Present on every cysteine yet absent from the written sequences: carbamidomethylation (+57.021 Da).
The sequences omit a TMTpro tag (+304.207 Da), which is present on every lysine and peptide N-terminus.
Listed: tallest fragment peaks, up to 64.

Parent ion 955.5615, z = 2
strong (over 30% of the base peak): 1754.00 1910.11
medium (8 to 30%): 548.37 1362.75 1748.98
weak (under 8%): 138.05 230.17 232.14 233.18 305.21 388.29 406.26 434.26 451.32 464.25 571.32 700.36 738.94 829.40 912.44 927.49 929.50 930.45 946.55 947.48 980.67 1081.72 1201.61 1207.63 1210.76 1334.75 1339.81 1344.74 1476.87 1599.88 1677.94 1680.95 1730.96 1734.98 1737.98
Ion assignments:
y1 +K: 451.32
y2 +P: 548.37
y3 +K: 980.67
y4 +T: 1081.72
y5 +E: 1210.76
y6 +E: 1339.81
y7 +H: 1476.87
y7^2: 738.94
b1 +E: 434.26
b2 +H: 571.32
b3 +E: 700.36
b4 +E: 829.40
b5 +T: 930.45
b6 +K: 1362.75
b5-H2O: 912.44
b6-H2O: 1344.74
a1: 406.26
a6: 1334.75
p-H2O^2: 946.55
p: 1910.11
whole tag: 305.21
Putative IDs:
1) EHEETKPK, very strong
Calculated monoisotopic mass: 1909.1091 Da | Error: -0.3 ppm | Explained intensity: 61% | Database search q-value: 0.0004 | From protein: Supervillin isoform X1 (SVIL, A0A9F5IXR4) | Position in protein: 1015-1022 | Stretches of unproven order: none

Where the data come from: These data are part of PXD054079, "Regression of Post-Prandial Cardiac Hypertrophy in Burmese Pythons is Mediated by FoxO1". Taxon: Python bivittatus. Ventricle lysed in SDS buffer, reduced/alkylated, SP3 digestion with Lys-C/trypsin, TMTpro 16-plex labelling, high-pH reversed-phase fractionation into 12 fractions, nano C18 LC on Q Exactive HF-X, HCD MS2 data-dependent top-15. The sample: material: heart ventricle tissue; mixed: pooled feeding timepoints (TMT multiplex). For digestion, trypsin was used. The data come from Q Exactive HF-X. Multiply charged fragments may be listed at their singly charged m/z, since the data were charge-deconvoluted.